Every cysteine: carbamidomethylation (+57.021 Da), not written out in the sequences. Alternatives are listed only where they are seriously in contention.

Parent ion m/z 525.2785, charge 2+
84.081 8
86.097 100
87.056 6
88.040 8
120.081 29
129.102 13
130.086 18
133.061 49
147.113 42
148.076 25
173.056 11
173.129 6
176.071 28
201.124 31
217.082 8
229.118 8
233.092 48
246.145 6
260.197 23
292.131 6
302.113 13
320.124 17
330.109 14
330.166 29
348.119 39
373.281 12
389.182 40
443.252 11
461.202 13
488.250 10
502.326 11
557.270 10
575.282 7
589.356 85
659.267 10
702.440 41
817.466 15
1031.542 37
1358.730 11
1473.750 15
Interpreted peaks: 147.113 (y1), 260.197 (y2), 373.281 (y3), 502.326 (y4), 589.356 (y5), 702.440 (y6), 817.466 (y7), 176.071 (b1), 233.092 (b2), 348.119 (b3), 461.202 (b4), 129.102 (y1-H2O), 130.086 (y1-NH3), 330.109 (b3-H2O), 659.267 (b6-H2O), 148.076 (a1), 320.124 (a3), 173.056 (int GD), 173.129 (int IS-CO), 201.124 (int IS), 217.082 (int SE), 229.118 (int DI), 330.166 (int ISE), 443.252 (int ISEL), 84.081 (imm K-NH3), 86.097 (imm L/I), 88.040 (imm D), 120.081 (imm F)
Suggested sequence: [+27.9949]-FGDISELIK
Chance of being right: 85%
Formula: C48H76N10O16
Share of listed intensity explained: 77%
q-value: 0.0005

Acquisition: Origin (species): Arabidopsis thaliana. Experimental condition: strain: Col-0; material: root; treatment: biotin 150 µM, 1 h; extract: streptavidin pull-down of biotinylated proteins. The protease used was trypsin. Spectrometer: Q Exactive HF. Peaks come from MaxQuant's processed lists, in which most multiply charged fragments are given as 1+.